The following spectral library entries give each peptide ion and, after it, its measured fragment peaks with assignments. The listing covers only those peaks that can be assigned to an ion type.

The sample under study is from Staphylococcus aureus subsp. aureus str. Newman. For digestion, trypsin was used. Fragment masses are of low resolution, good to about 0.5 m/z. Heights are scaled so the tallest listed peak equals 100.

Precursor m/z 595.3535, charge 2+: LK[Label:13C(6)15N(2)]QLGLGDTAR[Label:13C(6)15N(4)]
250.23(9) [b2]
357.26(8) [y3]
360.38(3) [b3-H2O]
378.29(17) [b3]
474.41(6) [b4-NH3]
529.47(22) [y5]
586.15(100) [prec-H2O++]
642.50(7) [y6]
661.60(9) [b6]
699.48(38) [y7]
812.53(60) [y8]
813.42(7) [y8 13C]
833.64(11) [b8]
940.63(46) [y9]
Conf.: confident, 99%